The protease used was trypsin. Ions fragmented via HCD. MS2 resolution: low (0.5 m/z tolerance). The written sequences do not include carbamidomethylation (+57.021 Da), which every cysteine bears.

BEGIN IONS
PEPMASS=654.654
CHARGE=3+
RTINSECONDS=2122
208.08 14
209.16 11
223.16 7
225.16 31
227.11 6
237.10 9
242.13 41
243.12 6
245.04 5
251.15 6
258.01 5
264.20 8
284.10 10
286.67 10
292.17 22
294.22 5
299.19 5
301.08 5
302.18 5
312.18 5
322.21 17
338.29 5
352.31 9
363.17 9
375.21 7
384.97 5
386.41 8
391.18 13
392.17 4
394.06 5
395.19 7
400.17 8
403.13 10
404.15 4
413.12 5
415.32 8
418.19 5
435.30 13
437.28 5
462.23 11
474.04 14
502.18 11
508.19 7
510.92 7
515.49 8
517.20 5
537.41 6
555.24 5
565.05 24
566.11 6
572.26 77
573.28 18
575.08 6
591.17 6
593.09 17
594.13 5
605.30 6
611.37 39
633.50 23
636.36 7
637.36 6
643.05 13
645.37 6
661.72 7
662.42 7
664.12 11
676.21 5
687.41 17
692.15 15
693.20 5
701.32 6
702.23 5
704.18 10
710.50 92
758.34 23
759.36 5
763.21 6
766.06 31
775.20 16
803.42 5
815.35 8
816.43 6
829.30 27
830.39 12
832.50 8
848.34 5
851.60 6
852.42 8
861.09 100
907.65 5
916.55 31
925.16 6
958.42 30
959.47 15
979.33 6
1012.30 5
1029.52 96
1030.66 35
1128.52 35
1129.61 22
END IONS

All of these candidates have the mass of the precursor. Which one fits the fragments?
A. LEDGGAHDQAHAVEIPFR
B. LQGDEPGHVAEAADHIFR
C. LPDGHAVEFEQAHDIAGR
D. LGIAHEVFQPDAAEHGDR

Answer: B (LQGDEPGHVAEAADHIFR).

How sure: 0.99
Assigned peaks:
322.21	y2 +FR
435.30	y3 +I
572.26	y4 +H
286.67	y4++
758.34	y6 +AD
829.30	y7 +A
958.42	y8 +E
1029.52	y9 +A
515.49	y9++
1128.52	y10 +V
565.05	y10++
633.50	y11++ +H
710.50	y13++ +PG
474.04	y13+++
775.20	y14++ +E
832.50	y15++ +D
861.09	y16++ +G
242.13	b2 +LQ
299.19	b3 +G
687.41	y5 or b14-NH3++
573.28	y4 iso1
759.36	y6 iso1
830.39	y7 iso1
959.47	y8 iso1
1030.66	y9 iso1
1129.61	y10 iso1